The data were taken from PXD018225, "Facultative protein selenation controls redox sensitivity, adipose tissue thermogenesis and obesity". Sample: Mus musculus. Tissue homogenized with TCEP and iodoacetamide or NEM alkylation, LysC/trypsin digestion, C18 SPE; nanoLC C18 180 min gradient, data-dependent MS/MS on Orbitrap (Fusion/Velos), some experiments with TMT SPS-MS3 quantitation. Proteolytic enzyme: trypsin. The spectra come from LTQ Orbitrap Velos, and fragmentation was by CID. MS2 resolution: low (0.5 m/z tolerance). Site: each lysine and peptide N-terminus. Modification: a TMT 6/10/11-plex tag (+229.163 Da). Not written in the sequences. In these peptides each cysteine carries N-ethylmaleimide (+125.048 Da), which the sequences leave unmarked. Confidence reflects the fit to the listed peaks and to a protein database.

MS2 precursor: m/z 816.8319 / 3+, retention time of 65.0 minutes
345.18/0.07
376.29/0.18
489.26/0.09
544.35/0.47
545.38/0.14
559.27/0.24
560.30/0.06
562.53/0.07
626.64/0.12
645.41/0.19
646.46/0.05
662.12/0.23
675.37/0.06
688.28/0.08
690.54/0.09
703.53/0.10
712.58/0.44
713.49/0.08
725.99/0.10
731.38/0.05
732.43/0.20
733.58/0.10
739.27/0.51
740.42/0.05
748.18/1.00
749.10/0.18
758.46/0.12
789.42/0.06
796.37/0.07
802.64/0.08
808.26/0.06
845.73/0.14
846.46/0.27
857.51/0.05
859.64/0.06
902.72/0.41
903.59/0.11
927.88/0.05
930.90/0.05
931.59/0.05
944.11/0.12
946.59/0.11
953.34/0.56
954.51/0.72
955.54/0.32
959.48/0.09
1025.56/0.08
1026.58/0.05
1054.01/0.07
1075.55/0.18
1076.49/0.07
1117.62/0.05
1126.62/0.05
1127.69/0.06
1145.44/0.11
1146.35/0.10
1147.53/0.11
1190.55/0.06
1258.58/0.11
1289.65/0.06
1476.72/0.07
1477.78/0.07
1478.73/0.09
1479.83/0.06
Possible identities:
1) IREVILRESVAPTEHLK	confident
Mods: only the fixed ones; Chemical formula: C104[13C]8H192N28[15N]2O30; Monoisotopic mass: 2447.4630 Da; Precursor mass error: +4.4 ppm; Bond coverage: 5 of 16; Precursor neutral mass: 2447.474 Da
Assigned peaks: 376.29 = y(1); 489.26 = y(2); 953.34 = y(6); 562.53 = y(8)^2+; 712.58 = b(10)^2+; 739.27 = b(11)-H2O^2+ or y(11)-H2O^2+; 748.18 = y(11)^2+ or b(11)^2+; 1478.73 = y(11)-NH3 or b(11)-NH3